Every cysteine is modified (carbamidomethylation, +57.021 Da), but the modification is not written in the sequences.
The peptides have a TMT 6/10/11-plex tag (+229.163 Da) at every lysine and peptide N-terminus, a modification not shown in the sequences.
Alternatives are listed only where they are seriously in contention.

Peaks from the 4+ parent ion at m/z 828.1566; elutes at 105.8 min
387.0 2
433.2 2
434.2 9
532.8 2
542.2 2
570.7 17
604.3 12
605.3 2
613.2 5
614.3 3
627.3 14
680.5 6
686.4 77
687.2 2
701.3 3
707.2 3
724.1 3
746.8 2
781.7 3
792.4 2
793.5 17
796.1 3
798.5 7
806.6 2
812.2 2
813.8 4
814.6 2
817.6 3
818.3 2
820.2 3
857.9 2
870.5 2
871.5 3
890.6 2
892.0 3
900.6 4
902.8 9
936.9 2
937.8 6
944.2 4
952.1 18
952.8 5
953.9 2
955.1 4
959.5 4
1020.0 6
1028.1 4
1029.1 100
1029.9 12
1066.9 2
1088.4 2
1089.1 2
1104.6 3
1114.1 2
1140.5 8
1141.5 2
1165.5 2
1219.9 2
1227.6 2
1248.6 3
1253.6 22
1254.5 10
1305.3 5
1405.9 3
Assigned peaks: no ion series assigned
Putative IDs: unassigned
Observed mass: 3308.597 Da

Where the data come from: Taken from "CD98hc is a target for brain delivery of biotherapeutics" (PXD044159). Biological source: Homo sapiens. For digestion, trypsin was used. How were the spectra acquired? On Orbitrap Fusion, using CID. Fragment masses are of low resolution, good to about 0.5 m/z.